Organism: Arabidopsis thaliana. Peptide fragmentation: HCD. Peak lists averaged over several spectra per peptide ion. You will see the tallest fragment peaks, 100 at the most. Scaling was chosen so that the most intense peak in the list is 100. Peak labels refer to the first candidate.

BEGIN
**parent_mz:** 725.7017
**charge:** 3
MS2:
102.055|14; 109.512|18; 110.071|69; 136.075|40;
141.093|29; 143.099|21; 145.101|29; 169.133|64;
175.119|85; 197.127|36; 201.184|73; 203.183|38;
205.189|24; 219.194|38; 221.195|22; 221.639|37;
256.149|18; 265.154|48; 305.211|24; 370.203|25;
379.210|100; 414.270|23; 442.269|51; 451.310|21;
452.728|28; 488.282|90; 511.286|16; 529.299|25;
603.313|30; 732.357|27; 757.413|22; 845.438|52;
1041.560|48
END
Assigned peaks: 175.119 is y1 | 488.282 is y4 | 603.313 is y5 | 732.357 is y6 | 845.438 is y7 | 1041.560 is y9 | 442.269 is b1 | 221.639 is b1 2+ | 529.299 is b2 | 265.154 is b2 2+ | 757.413 is b4 | 379.210 is b4 2+ | 452.728 is b5 2+ | 511.286 is b2-H2O | 256.149 is b2-H2O 2+ | 370.203 is b4-H2O 2+ | 414.270 is a1 | 169.133 is int(PV-CO) | 197.127 is int(PV) | 102.055 is imm E | 110.071 is imm H | 305.211 is whole tag
Top hit: [+304.2054]-HSIDM[+15.9949]ETPVLEDALER, 0.99
Formula: C85[13C]7H151N24[15N]O33S
Species: Arabidopsis thaliana
Order not fixed by the main ion series: I3-D4, E6-T7, P8-V9, A13-E15